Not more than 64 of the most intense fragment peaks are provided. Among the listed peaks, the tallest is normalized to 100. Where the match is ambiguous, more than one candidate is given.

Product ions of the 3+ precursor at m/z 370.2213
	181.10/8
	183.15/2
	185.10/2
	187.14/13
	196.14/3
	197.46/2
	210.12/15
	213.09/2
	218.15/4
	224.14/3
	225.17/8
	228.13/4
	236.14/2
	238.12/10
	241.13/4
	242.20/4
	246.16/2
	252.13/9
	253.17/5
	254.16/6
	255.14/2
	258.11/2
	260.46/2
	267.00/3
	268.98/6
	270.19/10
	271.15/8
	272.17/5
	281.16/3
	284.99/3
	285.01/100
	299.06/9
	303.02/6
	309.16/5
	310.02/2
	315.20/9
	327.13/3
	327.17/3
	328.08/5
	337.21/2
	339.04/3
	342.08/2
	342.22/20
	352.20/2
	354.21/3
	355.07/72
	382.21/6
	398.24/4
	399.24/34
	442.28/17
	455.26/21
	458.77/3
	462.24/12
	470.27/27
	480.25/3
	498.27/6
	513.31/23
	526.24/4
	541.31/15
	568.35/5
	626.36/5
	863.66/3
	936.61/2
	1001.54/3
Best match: RLEAALGT[-18.0106]PAK, strong
Modifications: dehydration on T8; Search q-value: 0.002; Protein: Tryptophan synthase beta chain (trpB-2, Q8KFX8); Residues: 88-98; Species: Chlorobaculum tepidum; Observed mass: 1107.642 Da; Residues whose order the peaks leave open: R1-L2, A10-K11
Matched peaks:
| m/z | ion |
|---|---|
| 218.15 | y2 |
| 228.13 | y5^2 |
| 238.12 | GT[-18.0106]P internal |
| 242.20 | a2 |
| 252.13 | T[-18.0106]PA internal |
| 253.17 | b2-NH3 |
| 270.19 | b2 |
| 309.16 | GT[-18.0106]PA internal |
| 315.20 | y3 |
| 382.21 | b3-NH3 |
| 398.24 | y4 |
| 399.24 | b3 |
| 442.28 | a4 |
| 455.26 | y5 |
| 470.27 | b4 |
| 513.31 | a5 |
| 541.31 | b5 |
| 568.35 | y6 |

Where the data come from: The sample was obtained from Chlorobaculum tepidum TLS. enzyme=trypsin. Acquired with HCD fragmentation.